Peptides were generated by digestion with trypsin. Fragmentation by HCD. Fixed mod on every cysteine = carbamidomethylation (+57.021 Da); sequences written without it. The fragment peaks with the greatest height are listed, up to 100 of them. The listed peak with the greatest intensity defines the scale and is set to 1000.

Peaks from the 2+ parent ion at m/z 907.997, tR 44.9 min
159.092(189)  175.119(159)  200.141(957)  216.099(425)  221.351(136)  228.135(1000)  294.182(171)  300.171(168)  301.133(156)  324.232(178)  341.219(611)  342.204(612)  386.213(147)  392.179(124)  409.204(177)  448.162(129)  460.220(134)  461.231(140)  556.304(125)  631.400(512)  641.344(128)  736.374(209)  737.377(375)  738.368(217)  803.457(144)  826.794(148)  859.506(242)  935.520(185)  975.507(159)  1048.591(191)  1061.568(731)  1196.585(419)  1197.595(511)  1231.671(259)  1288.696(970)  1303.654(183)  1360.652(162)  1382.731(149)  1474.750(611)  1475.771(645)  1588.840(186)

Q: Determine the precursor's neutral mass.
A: The calculation (m/z − 1.00728) × 2 returns 1813.979 Da.

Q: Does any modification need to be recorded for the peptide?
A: The answer is no.

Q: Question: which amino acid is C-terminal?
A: Residue: arginine (R).

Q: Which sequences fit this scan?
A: NILWGGISDEVPFIVR (99%)

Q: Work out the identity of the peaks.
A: y1 175.119; y5 631.400; y7 859.506; y9 1061.568; y11 1231.671; y12 1288.696; b2 228.135; b3 341.219; b6 641.344; a2 200.141; int(LW) 300.171; int(WGG) 301.133; imm. W 159.092